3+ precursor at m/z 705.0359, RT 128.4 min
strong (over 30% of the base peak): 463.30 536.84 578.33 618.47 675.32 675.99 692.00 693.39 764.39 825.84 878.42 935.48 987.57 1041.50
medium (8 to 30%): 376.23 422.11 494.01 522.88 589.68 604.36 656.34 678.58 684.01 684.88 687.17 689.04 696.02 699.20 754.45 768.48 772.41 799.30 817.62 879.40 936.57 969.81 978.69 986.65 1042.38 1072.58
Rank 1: (+229.16)-WVTVGYHYNWDSK(+229.16) - confident, 99%
Formula: C95[13C]8H143N21[15N]2O25
Explained intensity: 63%
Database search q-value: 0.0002
Protein match: Nucleic acid dioxygenase ALKBH1 (ALKBH1, Q13686)
Taxon: Homo sapiens
Precursor neutral mass: 2112.086 Da
Residues whose order the peaks leave open: W1-G5
Explained peaks: [(376.23, "y1+"), (463.30, "y2+"), (536.84, "b7++"), (578.33, "y3+"), (589.68, "y7++"), (618.47, "b8++"), (675.32, "b9++"), (699.20, "parent-H2O+++"), (754.45, "b5-H2O+"), (764.39, "y4+"), (768.48, "b10++"), (772.41, "b5+"), (825.84, "b11++"), (878.42, "y5+"), (879.40, "y5+ isotope"), (935.48, "b6+"), (936.57, "b6+ isotope"), (1041.50, "y6+"), (1042.38, "y6+ isotope"), (1072.58, "b7+")]

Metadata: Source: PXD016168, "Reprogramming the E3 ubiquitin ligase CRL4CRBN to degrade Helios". Species: Homo sapiens. Sample details: run type: fraction series; strain: Jurkat; material: cells; health: T-cell acute lymphoblastic leukemia cell line; time: 4 hours; tmt channels: vehicle (DMSO) x3, ALV1 1 µM, ALV2 1 µM; fraction: 1. The digest was prepared with trypsin. Mass spectrometer Orbitrap Fusion Lumos, fragmentation CID. Expect fragment mass errors of up to 0.5 m/z.